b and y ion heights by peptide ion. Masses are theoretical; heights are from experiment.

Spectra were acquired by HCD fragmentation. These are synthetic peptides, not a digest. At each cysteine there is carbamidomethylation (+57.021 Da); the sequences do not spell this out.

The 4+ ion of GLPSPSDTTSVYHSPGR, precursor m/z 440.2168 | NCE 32
- mz 416.2252 abund 100 "y4"
- mz 329.1932 abund 76 "y3"
- mz 553.2841 abund 67 "y5"
- mz 716.3475 abund 55 "y6"
- mz 451.7276 abund 47 "y8^2"
- mz 358.6774 abund 36 "y6^2"
- mz 171.1128 abund 33 "b2"
- mz 277.1457 abund 33 "y5^2"
- mz 902.4479 abund 19 "y8"
- mz 175.1190 abund 13 "y1"
- mz 408.2116 abund 12 "y7^2"
- mz 815.4158 abund 12 "y7"
- mz 502.2514 abund 11 "y9^2"
- mz 468.5565 abund 8 "y13^3"
- mz 1003.4955 abund 7 "y9"
- mz 654.3093 abund 6 "b7"
- mz 165.1002 abund 5 "y3^2"
- mz 552.7753 abund 5 "y10^2"
- mz 653.8047 abund 4 "y12^2"
- mz 610.2888 abund 3 "y11^2"
- mz 702.3311 abund 3 "y13^2"
- mz 208.6162 abund 2 "y4^2"

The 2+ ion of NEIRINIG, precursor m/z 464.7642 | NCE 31
- mz 740.4050 abund 100 "b6"
- mz 685.4355 abund 96 "y6"
- mz 572.3515 abund 33 "y5"
- mz 244.0928 abund 31 "b2"
- mz 626.3621 abund 19 "b5"
- mz 189.1234 abund 18 "y2"
- mz 814.4781 abund 16 "y7"
- mz 513.2780 abund 14 "b4"
- mz 357.1768 abund 8 "b3"
- mz 370.7061 abund 6 "b6^2"
- mz 257.1426 abund 3 "b4^2"
- mz 303.1663 abund 2 "y3"
- mz 313.6847 abund 1 "b5^2"

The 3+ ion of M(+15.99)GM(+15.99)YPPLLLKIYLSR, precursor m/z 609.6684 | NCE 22
- mz 656.9212 abund 100 "y11^2"
- mz 738.4529 abund 84 "y12^2"
- mz 352.0995 abund 28 "b3"
- mz 811.9706 abund 23 "y13^2"
- mz 840.4813 abund 18 "y14^2"
- mz 205.0641 abund 14 "b2"
- mz 515.1628 abund 14 "b4"
- mz 651.3824 abund 14 "y5"
- mz 608.3948 abund 10 "y10^2"
- mz 538.2984 abund 9 "y4"
- mz 390.2423 abund 6 "y6^2"
- mz 779.4774 abund 6 "y6"
- mz 446.7844 abund 5 "y7^2"
- mz 503.3264 abund 5 "y8^2"
- mz 822.3525 abund 5 "b7"
- mz 935.4365 abund 5 "b8"
- mz 1048.5206 abund 5 "b9"
- mz 645.3535 abund 4 "b11^2"
- mz 375.2350 abund 3 "y3"
- mz 892.5615 abund 3 "y7"
- mz 175.1190 abund 2 "y1"
- mz 262.1510 abund 2 "y2"
- mz 726.8851 abund 2 "b12^2"
- mz 1215.7823 abund 2 "y10"
- mz 612.2156 abund 1 "b5"

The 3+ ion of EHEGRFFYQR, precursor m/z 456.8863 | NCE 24
- mz 551.7751 abund 100 "y8^2"
- mz 487.2538 abund 47 "y7^2"
- mz 267.1088 abund 13 "b2"
- mz 466.2408 abund 10 "y3"
- mz 620.3045 abund 5 "y9^2"
- mz 613.3093 abund 4 "y4"
- mz 175.1190 abund 3 "y1"
- mz 396.1514 abund 3 "b3"
- mz 760.3777 abund 3 "y5"
- mz 303.1775 abund 2 "y2"
- mz 533.7407 abund 1 "b8^2"

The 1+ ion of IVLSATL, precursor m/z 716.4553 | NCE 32
- mz 213.1598 abund 100 "b2"
- mz 233.1496 abund 32 "y2"
- mz 326.2438 abund 26 "b3"
- mz 413.2758 abund 12 "b4"
- mz 484.3130 abund 7 "b5"
- mz 585.3607 abund 7 "b6"
- mz 304.1867 abund 6 "y3"
- mz 504.3028 abund 6 "y5"
- mz 391.2187 abund 4 "y4"
- mz 132.1019 abund 3 "y1"

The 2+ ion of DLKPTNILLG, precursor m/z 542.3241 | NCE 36
- mz 782.4407 abund 100 "b7"
- mz 669.3566 abund 85 "b6"
- mz 189.1234 abund 75 "y2"
- mz 895.5247 abund 37 "b8"
- mz 229.1183 abund 13 "b2"
- mz 391.7240 abund 12 "b7^2"
- mz 335.1819 abund 8 "b6^2"
- mz 357.2133 abund 6 "b3"
- mz 448.2660 abund 5 "b8^2"
- mz 302.2074 abund 4 "y3"
- mz 855.5298 abund 2 "y8"

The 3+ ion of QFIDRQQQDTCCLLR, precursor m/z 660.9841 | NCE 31
- mz 853.4091 abund 100 "y13^2"
- mz 796.8670 abund 52 "y12^2"
- mz 822.3961 abund 47 "y6"
- mz 721.3484 abund 41 "y5"
- mz 937.4230 abund 39 "y7"
- mz 561.3177 abund 32 "y4"
- mz 175.1190 abund 29 "y1"
- mz 739.3536 abund 26 "y11^2"
- mz 926.9433 abund 21 "y14^2"
- mz 288.2030 abund 15 "y2"
- mz 1065.4816 abund 15 "y8"
- mz 276.1343 abund 11 "b2"
- mz 401.2871 abund 11 "y3"
- mz 361.1778 abund 5 "y5^2"
- mz 660.3464 abund 5 "b5"
- mz 389.2183 abund 4 "b3"
- mz 411.7017 abund 4 "y6^2"
- mz 916.4636 abund 4 "b7"
- mz 394.7061 abund 3 "b6^2"
- mz 458.7354 abund 2 "b7^2"
- mz 1193.5402 abund 2 "y9"
- mz 281.1625 abund 1 "y4^2"
- mz 630.8020 abund 1 "b10^2"
- mz 1044.5221 abund 1 "b8"

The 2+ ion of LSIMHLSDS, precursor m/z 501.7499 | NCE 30
- mz 889.4084 abund 100 "y8"
- mz 201.1234 abund 66 "b2"
- mz 802.3763 abund 61 "y7"
- mz 582.3068 abund 50 "b5"
- mz 558.2518 abund 41 "y5"
- mz 689.2923 abund 40 "y6"
- mz 106.0499 abund 21 "y1"
- mz 221.0768 abund 18 "y2"
- mz 897.4499 abund 14 "b8"
- mz 695.3909 abund 9 "b6"
- mz 782.4229 abund 8 "b7"
- mz 401.6918 abund 7 "y7^2"
- mz 421.1929 abund 5 "y4"
- mz 314.2074 abund 3 "b3"
- mz 449.2286 abund 3 "b8^2"

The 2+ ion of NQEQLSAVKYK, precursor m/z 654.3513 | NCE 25
- mz 1065.5939 abund 100 "y9"
- mz 243.1088 abund 89 "b2"
- mz 695.4086 abund 65 "y6"
- mz 936.5513 abund 64 "y8"
- mz 808.4927 abund 44 "y7"
- mz 310.1761 abund 39 "y2"
- mz 372.1514 abund 37 "b3"
- mz 438.2711 abund 35 "y3"
- mz 500.2100 abund 25 "b4"
- mz 597.3299 abund 25 "y10^2"
- mz 613.2940 abund 20 "b5"
- mz 870.4316 abund 18 "b8"
- mz 147.1128 abund 17 "y1"
- mz 537.3395 abund 13 "y4"
- mz 608.3766 abund 12 "y5"
- mz 1161.5898 abund 11 "b10"
- mz 533.3006 abund 10 "y9^2"
- mz 771.3632 abund 6 "b7"
- mz 468.7793 abund 2 "y8^2"
- mz 700.3260 abund 2 "b6"
- mz 998.5266 abund 2 "b9"

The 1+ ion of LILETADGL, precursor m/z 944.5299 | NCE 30
- mz 227.1754 abund 100 "b2"
- mz 340.2595 abund 35 "b3"
- mz 476.2351 abund 25 "y5"
- mz 469.3021 abund 21 "b4"
- mz 304.1503 abund 20 "y3"
- mz 570.3497 abund 12 "b5"
- mz 718.3618 abund 9 "y7"
- mz 375.1874 abund 7 "y4"
- mz 605.2777 abund 7 "y6"
- mz 189.1234 abund 6 "y2"
- mz 756.4138 abund 5 "b7"
- mz 831.4458 abund 4 "y8"

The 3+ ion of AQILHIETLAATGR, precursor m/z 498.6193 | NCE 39
- mz 475.2623 abund 100 "y5"
- mz 404.2252 abund 56 "y4"
- mz 818.4366 abund 41 "y8"
- mz 200.1030 abund 40 "b2"
- mz 931.5208 abund 31 "y9"
- mz 333.1881 abund 26 "y3"
- mz 689.3940 abund 26 "y7"
- mz 588.3464 abund 21 "y6"
- mz 175.1190 abund 20 "y1"
- mz 534.7935 abund 19 "y10^2"
- mz 563.3300 abund 15 "b5"
- mz 313.1870 abund 11 "b3"
- mz 232.1404 abund 10 "y2"
- mz 676.4141 abund 8 "b6"
- mz 805.4567 abund 6 "b7"
- mz 906.5043 abund 6 "b8"
- mz 1068.5796 abund 6 "y10"
- mz 426.2711 abund 3 "b4"
- mz 591.3355 abund 2 "y11^2"
- mz 403.2320 abund 1 "b7^2"

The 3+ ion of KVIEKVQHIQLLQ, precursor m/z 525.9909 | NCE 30
- mz 658.9061 abund 100 "b11^2"
- mz 147.0764 abund 85 "y1"
- mz 602.3641 abund 71 "b10^2"
- mz 715.4481 abund 34 "b12^2"
- mz 260.1605 abund 16 "y2"
- mz 538.3348 abund 15 "b9^2"
- mz 481.7927 abund 5 "b8^2"
- mz 228.1707 abund 4 "b2"
- mz 341.2547 abund 4 "b3"
- mz 470.2973 abund 3 "b4"
- mz 1075.6622 abund 3 "b9"
- mz 962.5782 abund 2 "b8"
- mz 1203.7208 abund 2 "b10"
- mz 598.3923 abund 1 "b5"
- mz 724.4352 abund 1 "y12^2"

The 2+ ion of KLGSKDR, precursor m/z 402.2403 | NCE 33
- mz 562.2944 abund 100 "y5"
- mz 675.3784 abund 75 "y6"
- mz 175.1190 abund 74 "y1"
- mz 338.1928 abund 9 "y6^2"
- mz 505.2729 abund 8 "y4"
- mz 242.1863 abund 5 "b2"
- mz 418.2408 abund 4 "y3"
- mz 281.6508 abund 3 "y5^2"
- mz 290.1459 abund 3 "y2"
- mz 629.3617 abund 2 "b6"

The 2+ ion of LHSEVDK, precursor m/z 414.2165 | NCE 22
- mz 357.6745 abund 100 "y6^2"
- mz 577.2828 abund 87 "y5"
- mz 251.1503 abund 57 "b2"
- mz 147.1128 abund 20 "y1"
- mz 681.3203 abund 15 "b6"
- mz 714.3417 abund 12 "y6"
- mz 262.1397 abund 6 "y2"
- mz 361.2082 abund 5 "y3"
- mz 566.2933 abund 4 "b5"
- mz 338.1823 abund 3 "b3"
- mz 467.2249 abund 3 "b4"
- mz 490.2508 abund 3 "y4"